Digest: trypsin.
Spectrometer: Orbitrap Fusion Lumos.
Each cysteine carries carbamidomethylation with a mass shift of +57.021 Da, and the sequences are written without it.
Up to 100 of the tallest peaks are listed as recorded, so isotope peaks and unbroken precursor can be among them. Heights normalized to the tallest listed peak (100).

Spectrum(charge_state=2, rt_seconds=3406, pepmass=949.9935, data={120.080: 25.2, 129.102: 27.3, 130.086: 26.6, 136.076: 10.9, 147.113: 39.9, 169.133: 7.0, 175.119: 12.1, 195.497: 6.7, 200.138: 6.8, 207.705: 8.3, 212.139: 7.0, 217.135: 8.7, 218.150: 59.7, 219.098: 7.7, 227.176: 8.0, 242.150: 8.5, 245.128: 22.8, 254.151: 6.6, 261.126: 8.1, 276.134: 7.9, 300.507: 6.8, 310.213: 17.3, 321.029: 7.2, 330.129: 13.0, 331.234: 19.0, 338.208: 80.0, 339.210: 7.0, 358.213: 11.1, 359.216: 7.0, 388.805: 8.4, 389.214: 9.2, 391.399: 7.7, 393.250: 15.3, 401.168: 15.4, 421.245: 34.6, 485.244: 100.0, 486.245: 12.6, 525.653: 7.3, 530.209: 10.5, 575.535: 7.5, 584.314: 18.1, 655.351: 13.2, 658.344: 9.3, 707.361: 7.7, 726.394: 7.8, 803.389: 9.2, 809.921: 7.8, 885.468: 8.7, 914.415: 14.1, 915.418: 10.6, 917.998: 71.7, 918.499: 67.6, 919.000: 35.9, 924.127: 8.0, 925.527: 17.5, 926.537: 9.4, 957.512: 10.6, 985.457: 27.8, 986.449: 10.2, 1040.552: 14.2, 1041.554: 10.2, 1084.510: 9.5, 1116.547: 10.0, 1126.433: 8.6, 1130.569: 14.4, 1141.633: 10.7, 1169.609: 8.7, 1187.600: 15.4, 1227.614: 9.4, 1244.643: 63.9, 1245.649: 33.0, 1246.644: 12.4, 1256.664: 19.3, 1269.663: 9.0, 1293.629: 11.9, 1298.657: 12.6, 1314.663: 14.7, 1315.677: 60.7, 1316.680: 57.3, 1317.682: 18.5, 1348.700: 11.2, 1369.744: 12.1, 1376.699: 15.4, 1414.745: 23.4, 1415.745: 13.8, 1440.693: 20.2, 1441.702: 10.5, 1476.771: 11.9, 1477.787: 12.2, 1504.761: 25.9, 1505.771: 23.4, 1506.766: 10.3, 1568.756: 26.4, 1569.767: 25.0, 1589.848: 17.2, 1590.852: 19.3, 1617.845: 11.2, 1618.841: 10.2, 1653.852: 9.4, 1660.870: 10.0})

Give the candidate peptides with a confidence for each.
[Gln->pyro-Glu]-QLLM[Oxidation]VAGFDRYFQIAK
ID confidence: 0.99

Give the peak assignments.
| m/z | ion |
|---|---|
| 120.080 | imm. F |
| 129.102 | y1-H2O+ |
| 130.086 | y1-NH3+ |
| 136.076 | imm. Y |
| 147.113 | y1+ |
| 200.138 | y2-H2O+ |
| 218.150 | y2+ |
| 227.176 | int. LL |
| 242.150 | int. QI |
| 261.126 | int. LM[Oxidation] |
| 276.134 | int. FQ |
| 310.213 | a3+ |
| 331.234 | y3+ |
| 338.208 | b3+ |
| 339.210 | b3+ isotope |
| 421.245 | b4-CH4SO+ |
| 485.244 | b4+ |
| 486.245 | b4+ isotope |
| 584.314 | b5+ |
| 655.351 | b6+ |
| 658.344 | y11++ |
| 885.468 | y15-H2O++ |
| 917.998 | precursor-CH4SO++ |
| 918.499 | precursor-CH4SO++ isotope |
| 919.000 | precursor-CH4SO++ 2nd isotope |
| 925.527 | y7+ |
| 926.537 | y7+ isotope |
| 1040.552 | y8+ |
| 1041.554 | y8+ isotope |
| 1130.569 | b10+ |
| 1169.609 | y9-H2O+ |
| 1227.614 | y10-NH3+ |
| 1244.643 | y10+ |
| 1245.649 | y10+ isotope |
| 1246.644 | y10+ 2nd isotope |
| 1293.629 | b11+ |
| 1298.657 | y11-NH3+ |
| 1315.677 | y11+ |
| 1316.680 | y11+ isotope |
| 1317.682 | y11+ 2nd isotope |
| 1376.699 | b12-CH4SO+ |
| 1414.745 | y12+ |
| 1415.745 | y12+ isotope |
| 1440.693 | b12+ |
| 1441.702 | b12+ isotope |
| 1504.761 | b13-CH4SO+ |
| 1505.771 | b13-CH4SO+ isotope |
| 1506.766 | b13-CH4SO+ 2nd isotope |
| 1568.756 | b13+ |
| 1569.767 | b13+ isotope |
| 1617.845 | b14-CH4SO+ |
| 1618.841 | b14-CH4SO+ isotope |